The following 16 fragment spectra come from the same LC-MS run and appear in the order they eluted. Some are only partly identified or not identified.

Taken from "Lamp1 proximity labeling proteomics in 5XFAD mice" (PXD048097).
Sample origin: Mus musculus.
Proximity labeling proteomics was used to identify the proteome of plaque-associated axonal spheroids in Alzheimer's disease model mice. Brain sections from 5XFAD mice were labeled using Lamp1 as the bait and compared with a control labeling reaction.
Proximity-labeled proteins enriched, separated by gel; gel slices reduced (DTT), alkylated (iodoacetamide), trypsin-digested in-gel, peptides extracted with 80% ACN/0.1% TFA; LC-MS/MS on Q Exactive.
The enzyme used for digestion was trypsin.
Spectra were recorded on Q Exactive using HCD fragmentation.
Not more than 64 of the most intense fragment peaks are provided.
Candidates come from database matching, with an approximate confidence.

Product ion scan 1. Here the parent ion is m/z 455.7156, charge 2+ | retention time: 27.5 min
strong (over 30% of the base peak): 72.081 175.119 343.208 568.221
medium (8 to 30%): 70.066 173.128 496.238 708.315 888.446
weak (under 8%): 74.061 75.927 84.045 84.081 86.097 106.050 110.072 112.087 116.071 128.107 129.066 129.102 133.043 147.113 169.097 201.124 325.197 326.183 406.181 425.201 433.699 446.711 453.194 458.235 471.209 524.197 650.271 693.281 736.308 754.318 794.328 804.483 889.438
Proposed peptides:
#1 VTTEDPAR + a sodium ion in place of a proton (+21.982 Da) (site open): strong, 90%
Measured neutral mass: 909.417 Da
Annotated peaks: 175.12 (y1) | 343.21 (y3) | 458.24 (y4) | 406.18 (y7²⁺) | 201.12 (b2) | 453.19 (b4) | 568.22 (b5) | 736.31 (b7) | 325.20 (y3-H2O) | 326.18 (y3-NH3) | 693.28 (y6-NH3) | 794.33 (y7-NH3) | 173.13 (a2) | 425.20 (a4) | 708.32 (a7) | 446.71 (parent-H2O²⁺) | 169.10 (int. PA) | 70.07 (imm P) | 72.08 (imm V) | 74.06 (imm T) | 112.09 (imm R-NH3)

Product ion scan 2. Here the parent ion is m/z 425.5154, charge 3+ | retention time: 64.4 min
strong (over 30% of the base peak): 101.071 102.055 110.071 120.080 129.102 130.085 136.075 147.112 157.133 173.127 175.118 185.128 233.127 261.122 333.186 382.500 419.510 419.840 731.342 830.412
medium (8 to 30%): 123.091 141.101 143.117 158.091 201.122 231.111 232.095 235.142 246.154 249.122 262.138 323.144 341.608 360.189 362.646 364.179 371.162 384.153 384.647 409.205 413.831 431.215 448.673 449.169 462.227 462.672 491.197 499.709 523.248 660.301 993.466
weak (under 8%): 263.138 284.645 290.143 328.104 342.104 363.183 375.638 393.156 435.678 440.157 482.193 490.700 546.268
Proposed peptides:
#1 EFQEQLESAR + a calcium ion in place of two protons (+37.947 Da) (site open): strong, 90%
Measured neutral mass: 1273.524 Da
Annotated peaks: 175.12 (y1) | 246.15 (y2) | 333.19 (y3) | 462.23 (y4) | 435.68 (y7²⁺) | 499.71 (y8²⁺) | 382.50 (y9³⁺) | 158.09 (y1-NH3) | 490.70 (y8-H2O²⁺) | 491.20 (y8-NH3²⁺) | 102.06 (a1) | 249.12 (a2) | 419.51 (parent-H2O³⁺) | 419.84 (parent-NH3³⁺) | 101.07 (imm Q) | 120.08 (imm F)

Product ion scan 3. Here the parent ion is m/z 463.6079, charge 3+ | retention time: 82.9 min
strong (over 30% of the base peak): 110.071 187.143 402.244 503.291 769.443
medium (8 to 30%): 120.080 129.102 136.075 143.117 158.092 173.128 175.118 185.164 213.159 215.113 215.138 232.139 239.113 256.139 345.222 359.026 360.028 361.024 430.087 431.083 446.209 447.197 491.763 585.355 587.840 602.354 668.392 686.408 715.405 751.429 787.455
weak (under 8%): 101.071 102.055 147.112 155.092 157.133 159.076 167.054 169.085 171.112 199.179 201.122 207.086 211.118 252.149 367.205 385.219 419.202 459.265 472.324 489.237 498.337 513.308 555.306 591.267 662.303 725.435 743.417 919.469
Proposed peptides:
#1 TLLK(+14.02)DTTVTGLGR: strong, 85%
#2 TLLKD(+14.02)TTVTGLGR: very weak, 5%
Too few site-determining ions to place the modification firmly.
Modifications: methylation on K4
Measured neutral mass: 1387.802 Da
Annotated peaks (first sequence): 175.12 (y1) | 232.14 (y2) | 345.22 (y3) | 402.24 (y4) | 503.29 (y5) | 252.15 (y5²⁺) | 602.35 (y6) | 587.84 (y11²⁺) | 215.14 (b2) | 585.36 (b5) | 686.41 (b6) | 787.46 (b7) | 158.09 (y1-NH3) | 215.11 (y2-NH3) | 385.22 (y4-NH3) | 668.39 (b6-H2O) | 769.44 (b7-H2O) | 187.14 (a2) | 143.12 (int. GL-CO) | 159.08 (int. TG) | 171.11 (int. GL) | 173.13 (int. TV-CO) | 201.12 (int. TV)

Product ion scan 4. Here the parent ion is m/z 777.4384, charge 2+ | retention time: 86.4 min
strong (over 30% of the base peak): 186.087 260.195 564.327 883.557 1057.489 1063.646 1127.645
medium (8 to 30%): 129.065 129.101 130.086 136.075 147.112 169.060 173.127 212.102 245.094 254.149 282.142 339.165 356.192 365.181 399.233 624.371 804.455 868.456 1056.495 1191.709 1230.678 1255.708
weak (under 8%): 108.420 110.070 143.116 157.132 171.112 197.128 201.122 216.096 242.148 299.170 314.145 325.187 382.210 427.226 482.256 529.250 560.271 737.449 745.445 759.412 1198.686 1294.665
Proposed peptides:
#1 GQIGAPM(+15.99)PGK(+14.02)VIDIK: moderate, 70%
#2 GQIGAPM(+15.99)PGKVID(+14.02)IK: very weak, 15%
#3 something else: very weak, 15%
Too few site-determining ions to place the modification firmly.
Measured neutral mass: 1552.862 Da
Annotated peaks (first sequence): 147.11 (y1) | 260.20 (y2) | 883.56 (y8) | 1127.65 (y10) | 564.33 (y10²⁺) | 1198.69 (y11) | 1255.71 (y12) | 186.09 (b2) | 299.17 (b3) | 356.19 (b4) | 427.23 (b5) | 1294.67 (b13) | 129.10 (y1-H2O) | 130.09 (y1-NH3) | 1063.65 (y10-CH4SO) | 1191.71 (y12-CH4SO) | 169.06 (b2-NH3) | 282.14 (b3-NH3) | 339.17 (b4-NH3) | 1230.68 (b13-CH4SO) | 399.23 (a5) | 129.07 (int. GA) | 143.12 (int. IG-CO) | 171.11 (int. IG) | 242.15 (int. QI) | 245.09 (int. PM(+15.99)) | 624.37 (int. PGK(+14.02)VID)

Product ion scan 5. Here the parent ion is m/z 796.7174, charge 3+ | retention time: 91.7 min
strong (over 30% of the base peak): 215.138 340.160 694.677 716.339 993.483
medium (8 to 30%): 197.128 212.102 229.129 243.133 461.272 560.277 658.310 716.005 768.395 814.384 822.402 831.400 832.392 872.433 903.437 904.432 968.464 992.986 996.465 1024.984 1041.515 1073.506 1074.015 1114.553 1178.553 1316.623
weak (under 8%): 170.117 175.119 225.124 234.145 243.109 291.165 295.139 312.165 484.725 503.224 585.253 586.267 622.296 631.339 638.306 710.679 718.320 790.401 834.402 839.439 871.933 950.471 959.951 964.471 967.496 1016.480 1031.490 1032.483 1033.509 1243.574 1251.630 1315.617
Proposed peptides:
#1 EIPGGQYTNLHFQAHSM(+15.99)GLGSK: strong, 95%
Modifications: oxidation on M17
Measured neutral mass: 2387.130 Da
Annotated peaks: 234.15 (y2) | 291.17 (y3) | 461.27 (y5) | 832.39 (y8) | 903.44 (y9) | 1031.49 (y10) | 1178.55 (y11) | 1315.62 (y12) | 658.31 (y12²⁺) | 822.40 (y15²⁺) | 996.47 (y18²⁺) | 1024.98 (y19²⁺) | 716.01 (y20³⁺) | 243.13 (b2) | 1073.51 (b10) | 631.34 (y7-CH4SO) | 768.40 (y8-CH4SO) | 814.38 (y8-H2O) | 839.44 (y9-CH4SO) | 967.50 (y10-CH4SO) | 790.40 (y15-CH4SO²⁺) | 964.47 (y18-CH4SO²⁺) | 992.99 (y19-CH4SO²⁺) | 1016.48 (y19-NH3²⁺) | 225.12 (b2-H2O) | 215.14 (a2) | 212.10 (int. PGG) | 243.11 (int. GGQ) | 340.16 (int. PGGQ) | 503.22 (int. PGGQY) | 716.34 (y20³⁺ iso1) | 993.48 (y19-CH4SO²⁺ iso1)

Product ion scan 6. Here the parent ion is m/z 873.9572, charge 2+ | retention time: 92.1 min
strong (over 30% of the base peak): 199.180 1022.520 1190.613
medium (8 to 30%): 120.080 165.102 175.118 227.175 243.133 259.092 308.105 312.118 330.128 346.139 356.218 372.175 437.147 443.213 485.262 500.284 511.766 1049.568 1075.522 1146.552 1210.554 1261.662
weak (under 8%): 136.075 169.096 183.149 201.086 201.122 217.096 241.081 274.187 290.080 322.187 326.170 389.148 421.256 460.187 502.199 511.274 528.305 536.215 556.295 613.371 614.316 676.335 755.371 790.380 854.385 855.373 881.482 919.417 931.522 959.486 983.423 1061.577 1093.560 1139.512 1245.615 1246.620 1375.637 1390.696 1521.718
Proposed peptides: none found
Measured neutral mass: 1745.900 Da

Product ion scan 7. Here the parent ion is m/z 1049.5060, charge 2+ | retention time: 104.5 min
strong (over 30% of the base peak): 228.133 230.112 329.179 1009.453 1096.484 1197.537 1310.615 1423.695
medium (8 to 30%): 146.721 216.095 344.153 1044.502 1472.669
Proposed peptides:
#1 RGSWSTLTLSHAHEVC(+57.02)Q(+0.98)K: weak, 50%
#2 something else: weak, 50%
Measured neutral mass: 2096.997 Da
Annotated peaks: 1009.45 (y8) | 1096.48 (y9) | 1310.62 (y11) | 1423.70 (y12)

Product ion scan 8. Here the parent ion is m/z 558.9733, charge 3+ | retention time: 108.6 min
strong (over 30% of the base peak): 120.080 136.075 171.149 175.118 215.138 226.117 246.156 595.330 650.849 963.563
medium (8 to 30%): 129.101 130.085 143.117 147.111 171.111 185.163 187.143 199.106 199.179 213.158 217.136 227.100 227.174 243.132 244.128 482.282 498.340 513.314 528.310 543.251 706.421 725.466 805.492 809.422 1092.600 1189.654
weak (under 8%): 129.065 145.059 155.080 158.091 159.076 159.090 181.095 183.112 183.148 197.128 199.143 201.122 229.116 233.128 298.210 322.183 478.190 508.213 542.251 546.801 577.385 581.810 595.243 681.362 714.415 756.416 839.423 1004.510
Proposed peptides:
#1 GSVLEPEGTVEIK(+14.02)FR: strong, 85%
#2 something else: very weak, 15%
Modifications: methylation on K13
Measured neutral mass: 1673.898 Da
Annotated peaks: 175.12 (y1) | 322.18 (y2) | 577.39 (y4) | 706.42 (y5) | 805.49 (y6) | 963.56 (y8) | 482.28 (y8²⁺) | 1092.60 (y9) | 546.80 (y9²⁺) | 1189.65 (y10) | 595.33 (y10²⁺) | 145.06 (b2) | 244.13 (b3) | 158.09 (y1-NH3) | 650.85 (y11-H2O²⁺) | 226.12 (b3-H2O) | 159.08 (int. GT) | 183.11 (int. TV-H2O) | 185.16 (int. VL-CO) | 199.11 (int. EP-CO) | 201.12 (int. TV) | 213.16 (int. VL) | 215.14 (int. LE-CO) | 227.10 (int. EP) | 229.12 (int. VE) | 243.13 (int. LE) | 120.08 (imm F)

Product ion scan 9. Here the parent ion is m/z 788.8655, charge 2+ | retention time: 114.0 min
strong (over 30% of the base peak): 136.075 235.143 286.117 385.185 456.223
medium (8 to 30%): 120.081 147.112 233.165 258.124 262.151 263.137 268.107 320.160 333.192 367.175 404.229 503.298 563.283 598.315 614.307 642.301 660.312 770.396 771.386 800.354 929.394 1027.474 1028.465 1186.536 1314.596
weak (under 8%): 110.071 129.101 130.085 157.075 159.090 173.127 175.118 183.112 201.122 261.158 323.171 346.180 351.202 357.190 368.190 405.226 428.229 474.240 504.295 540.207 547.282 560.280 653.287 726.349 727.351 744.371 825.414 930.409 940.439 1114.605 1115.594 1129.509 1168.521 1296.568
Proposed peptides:
#1 YVGAGTVEFIM(+31.99)DSR: strong, 90%
Modifications: dioxidation on M11
Measured neutral mass: 1575.716 Da
Annotated peaks: 175.12 (y1) | 262.15 (y2) | 540.21 (y4) | 653.29 (y5) | 800.35 (y6) | 929.39 (y7) | 1028.47 (y8) | 1129.51 (y9) | 1186.54 (y10) | 1314.60 (y12) | 263.14 (b2) | 320.16 (b3) | 1168.52 (y10-H2O) | 1296.57 (y12-H2O) | 235.14 (a2) | 120.08 (imm F) | 136.08 (imm Y)

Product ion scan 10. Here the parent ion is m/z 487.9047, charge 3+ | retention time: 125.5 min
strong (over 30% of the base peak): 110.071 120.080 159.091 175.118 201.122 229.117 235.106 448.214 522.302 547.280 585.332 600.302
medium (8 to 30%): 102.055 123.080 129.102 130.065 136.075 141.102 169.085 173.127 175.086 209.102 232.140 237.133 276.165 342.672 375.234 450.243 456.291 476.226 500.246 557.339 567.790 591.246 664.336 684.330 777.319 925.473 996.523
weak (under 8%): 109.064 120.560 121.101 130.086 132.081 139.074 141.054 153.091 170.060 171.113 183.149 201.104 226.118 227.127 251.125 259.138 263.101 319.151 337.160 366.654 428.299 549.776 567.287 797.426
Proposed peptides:
#1 DFTVASPAEFVTR with a sodium ion in place of a proton (+21.982 Da) (unlocalised): strong, 90%
Measured neutral mass: 1460.692 Da
Annotated peaks: 175.12 (y1) | 276.17 (y2) | 375.23 (y3) | 522.30 (y4) | 500.25 (y9²⁺) | 549.78 (y10²⁺) | 600.30 (y11²⁺) | 263.10 (b2) | 259.14 (y2-NH3) | 235.11 (a2) | 120.08 (imm F)

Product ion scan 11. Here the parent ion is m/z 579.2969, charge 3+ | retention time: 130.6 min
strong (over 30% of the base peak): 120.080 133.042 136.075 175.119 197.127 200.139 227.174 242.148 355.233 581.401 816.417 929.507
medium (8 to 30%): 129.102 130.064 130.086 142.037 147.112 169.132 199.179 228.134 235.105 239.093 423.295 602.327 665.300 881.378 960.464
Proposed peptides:
#1 QLLLLLC(+57.02)SEENM(+15.99)QK isolated at M+1: strong, 90%
Modifications: carbamidomethylation on C7 and oxidation on M12
Measured neutral mass: 1734.869 Da (M+1 peak)
Annotated peaks: 147.11 (y1) | 665.30 (y5) | 881.38 (y7) | 242.15 (b2) | 355.23 (b3) | 581.40 (b5) | 129.10 (y1-H2O) | 130.09 (y1-NH3) | 133.04 (imm C(cam))

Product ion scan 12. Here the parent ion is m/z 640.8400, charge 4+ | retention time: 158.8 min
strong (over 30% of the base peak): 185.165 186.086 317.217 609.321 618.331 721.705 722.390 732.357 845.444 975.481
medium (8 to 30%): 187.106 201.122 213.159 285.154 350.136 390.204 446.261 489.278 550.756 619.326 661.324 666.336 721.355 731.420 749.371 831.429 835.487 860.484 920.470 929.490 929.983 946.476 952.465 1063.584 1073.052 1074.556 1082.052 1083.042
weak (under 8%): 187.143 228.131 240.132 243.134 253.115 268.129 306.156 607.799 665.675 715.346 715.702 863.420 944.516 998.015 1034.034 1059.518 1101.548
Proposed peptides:
#1 GQVLPAHTLLNTVDVELIYEGIK plus a calcium ion in place of two protons (+37.947 Da), site not determined: weak, 40%
#2 something else: weak, 60%
Measured neutral mass: 2559.331 Da
Annotated peaks: 317.22 (y3) | 446.26 (y4) | 609.32 (y5) | 835.49 (y7) | 1063.58 (y9) | 929.49 (y16²⁺) | 998.02 (y17²⁺) | 665.68 (y17³⁺) | 1082.05 (y19²⁺) | 721.71 (y19³⁺) | 186.09 (b2) | 285.15 (b3) | 749.37 (b14²⁺) | 863.42 (b16²⁺) | 920.47 (y16-H2O²⁺) | 1073.05 (y19-H2O²⁺) | 268.13 (b3-NH3) | 185.17 (int. VL-CO) | 201.12 (int. TV) | 213.16 (int. VL) | 228.13 (int. QV) | 243.13 (int. EL) | 306.16 (int. PAH) | 350.14 (int. YEG)

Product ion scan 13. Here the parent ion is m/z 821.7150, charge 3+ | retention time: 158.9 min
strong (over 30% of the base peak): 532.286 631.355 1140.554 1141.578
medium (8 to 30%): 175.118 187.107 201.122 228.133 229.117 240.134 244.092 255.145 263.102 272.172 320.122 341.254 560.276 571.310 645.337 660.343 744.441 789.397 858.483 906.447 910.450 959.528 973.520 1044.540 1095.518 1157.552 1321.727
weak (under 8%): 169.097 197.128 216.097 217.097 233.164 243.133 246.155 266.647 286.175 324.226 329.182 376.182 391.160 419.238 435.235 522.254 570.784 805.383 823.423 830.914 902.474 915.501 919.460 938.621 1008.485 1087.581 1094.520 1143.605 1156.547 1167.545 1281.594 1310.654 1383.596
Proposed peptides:
#1 SRC(+57.02)SSIGVQDSEFPDHQPYPR isolated at M+1: strong, 85%
#2 something else: very weak, 15%
Modifications: carbamidomethylation on C3
Measured neutral mass: 2462.123 Da (M+1 peak)
Annotated peaks: 175.12 (y1) | 272.17 (y2) | 435.24 (y3) | 532.29 (y4) | 266.65 (y4²⁺) | 660.34 (y5) | 1156.55 (y9) | 255.15 (y2-NH3) | 1157.55 (y9 iso1)

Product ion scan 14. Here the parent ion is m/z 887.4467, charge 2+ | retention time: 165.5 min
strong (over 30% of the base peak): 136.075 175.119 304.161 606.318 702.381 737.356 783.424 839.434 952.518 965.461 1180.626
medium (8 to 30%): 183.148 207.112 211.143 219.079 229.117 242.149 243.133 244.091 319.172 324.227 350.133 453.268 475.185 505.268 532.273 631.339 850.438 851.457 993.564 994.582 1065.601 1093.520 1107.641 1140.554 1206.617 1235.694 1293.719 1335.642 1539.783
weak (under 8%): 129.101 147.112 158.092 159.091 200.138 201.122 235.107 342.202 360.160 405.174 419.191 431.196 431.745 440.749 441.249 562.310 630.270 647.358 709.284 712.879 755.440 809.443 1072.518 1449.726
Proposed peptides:
#1 AYN(+0.98)MLDIIHAVIDER: very strong, 99%
Modifications: deamidation on N3
Measured neutral mass: 1772.879 Da
Annotated peaks: 175.12 (y1) | 304.16 (y2) | 419.19 (y3) | 532.27 (y4) | 631.34 (y5) | 702.38 (y6) | 839.43 (y7) | 952.52 (y8) | 1065.60 (y9) | 1180.63 (y10) | 1293.72 (y11) | 647.36 (y11²⁺) | 712.88 (y12²⁺) | 1539.78 (y13) | 235.11 (b2) | 350.13 (b3) | 709.28 (b6) | 1072.52 (b9) | 158.09 (y1-NH3) | 207.11 (a2) | 201.12 (int. LD-CO) | 229.12 (int. LD) | 342.20 (int. LDI) | 360.16 (int. N(+0.98)ML) | 475.19 (int. N(+0.98)MLD) | 136.08 (imm Y)

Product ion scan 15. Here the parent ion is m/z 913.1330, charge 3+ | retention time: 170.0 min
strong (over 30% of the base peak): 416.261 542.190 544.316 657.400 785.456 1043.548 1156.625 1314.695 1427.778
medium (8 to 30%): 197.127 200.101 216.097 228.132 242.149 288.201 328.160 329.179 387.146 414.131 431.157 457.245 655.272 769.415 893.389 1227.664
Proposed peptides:
#1 YC(+47.98)VQLSQIQAQISALEEQLQQIR: strong, 85%
#2 something else: very weak, 15%
Modifications: trioxidation on C2
Measured neutral mass: 2736.377 Da
Annotated peaks: 288.20 (y2) | 416.26 (y3) | 544.32 (y4) | 657.40 (y5) | 785.46 (y6) | 1043.55 (y8) | 1156.63 (y9) | 1227.66 (y10) | 1314.70 (y11) | 1427.78 (y12) | 414.13 (b3) | 542.19 (b4) | 655.27 (b5) | 769.42 (y13-H2O²⁺) | 200.10 (int. QA) | 216.10 (int. SQ) | 228.13 (int. VQ) | 242.15 (int. QL) | 328.16 (int. QAQ) | 329.18 (int. QLS)

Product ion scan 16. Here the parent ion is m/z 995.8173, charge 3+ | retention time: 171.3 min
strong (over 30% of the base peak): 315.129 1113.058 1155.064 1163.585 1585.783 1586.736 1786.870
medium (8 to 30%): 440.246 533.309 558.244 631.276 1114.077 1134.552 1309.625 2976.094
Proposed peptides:
#1 ANEMNVTPASLASLFEEEFKQDMAALK isolated at M+1: weak, 55%
#2 something else: weak, 45%
Measured neutral mass: 2984.430 Da (M+1 peak)
Annotated peaks: 533.31 (y5) | 1309.63 (y11) | 1113.06 (y20²⁺) | 1163.59 (y21²⁺) | 315.13 (b3) | 1155.06 (y21-NH3²⁺) | 440.25 (int. PASLA)